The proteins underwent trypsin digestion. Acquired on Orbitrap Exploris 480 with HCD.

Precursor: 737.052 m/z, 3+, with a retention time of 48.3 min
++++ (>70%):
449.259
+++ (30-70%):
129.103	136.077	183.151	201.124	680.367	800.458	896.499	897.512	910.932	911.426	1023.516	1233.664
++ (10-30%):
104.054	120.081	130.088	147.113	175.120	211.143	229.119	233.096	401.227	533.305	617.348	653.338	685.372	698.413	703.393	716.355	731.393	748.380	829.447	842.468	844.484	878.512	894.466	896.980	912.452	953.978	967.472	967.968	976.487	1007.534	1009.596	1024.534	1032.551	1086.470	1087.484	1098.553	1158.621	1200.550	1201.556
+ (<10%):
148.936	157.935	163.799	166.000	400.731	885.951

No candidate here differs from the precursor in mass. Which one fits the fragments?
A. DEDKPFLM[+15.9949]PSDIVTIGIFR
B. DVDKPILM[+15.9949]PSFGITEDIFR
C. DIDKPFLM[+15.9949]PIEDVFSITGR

Pick C, DIDKPFLM[+15.9949]PIEDVFSITGR.

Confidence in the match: 0.99
Marked peaks:
y1 +R	175.12
y5	533.31
y6 +F	680.37
y8 +DV	894.47
y9 +E	1023.52
y11 +PI	1233.66
b2 +DI	229.12
b6	716.36
b7 +L	829.45
b8 +M[+15.9949]	976.49
a2	201.12
imm. M	104.05
imm. F	120.08